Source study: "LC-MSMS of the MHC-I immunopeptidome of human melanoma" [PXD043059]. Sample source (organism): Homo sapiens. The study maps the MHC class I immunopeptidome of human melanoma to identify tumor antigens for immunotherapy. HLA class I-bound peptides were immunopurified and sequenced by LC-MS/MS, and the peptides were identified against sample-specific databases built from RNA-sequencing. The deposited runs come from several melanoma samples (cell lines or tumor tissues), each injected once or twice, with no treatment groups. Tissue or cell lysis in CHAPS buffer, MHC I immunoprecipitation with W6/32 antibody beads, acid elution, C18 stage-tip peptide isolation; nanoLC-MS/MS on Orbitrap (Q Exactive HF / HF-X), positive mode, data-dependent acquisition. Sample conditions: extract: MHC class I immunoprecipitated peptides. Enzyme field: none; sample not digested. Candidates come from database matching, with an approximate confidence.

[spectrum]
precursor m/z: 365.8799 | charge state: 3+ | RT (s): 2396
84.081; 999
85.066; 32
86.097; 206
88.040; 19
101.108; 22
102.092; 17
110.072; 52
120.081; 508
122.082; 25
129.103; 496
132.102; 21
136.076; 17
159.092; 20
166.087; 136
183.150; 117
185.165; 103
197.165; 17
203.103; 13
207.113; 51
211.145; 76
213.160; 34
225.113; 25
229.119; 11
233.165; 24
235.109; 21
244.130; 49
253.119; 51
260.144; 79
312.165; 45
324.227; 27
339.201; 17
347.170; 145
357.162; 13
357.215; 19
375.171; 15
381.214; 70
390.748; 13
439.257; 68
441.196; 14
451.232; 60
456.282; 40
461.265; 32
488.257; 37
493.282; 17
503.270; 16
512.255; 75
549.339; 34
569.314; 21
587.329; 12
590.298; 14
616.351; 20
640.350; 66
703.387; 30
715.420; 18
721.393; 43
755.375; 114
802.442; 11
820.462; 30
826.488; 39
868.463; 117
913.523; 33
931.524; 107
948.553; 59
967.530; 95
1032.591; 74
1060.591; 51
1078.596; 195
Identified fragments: 84.081 = imm K-17 | 86.097 = imm L/I | 88.040 = imm D | 101.108 = a1 | 120.081 = imm F | 166.087 = y1 | 211.145 = b2-17 | 235.109 = y2-18 | 253.119 = y2 | 312.165 = y5-17^2+ | 324.227 = b3-17 | 357.215 = int(LDK) | 375.171 = int(DKM) | 381.214 = y3 | 439.257 = b4-17 | 456.282 = b4 | 488.257 = int(LDKM) | 512.255 = y4 | 640.350 = y5 | 715.420 = b6 | 755.375 = y6 | 826.488 = b7-17 | 868.463 = y7 | 913.523 = b8-17 | 967.530 = y8
Top hit: KVLDKMKSF
Probability: 99%
Elemental formula: C50H86N12O13S
Calculated mass: 1094.6158 Da
Error: +1.9 ppm
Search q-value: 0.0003
Source protein: Glucose-6-phosphate isomerase (GPI, P06744)
Neutral mass: 1094.618 Da
Stretches of unproven order: none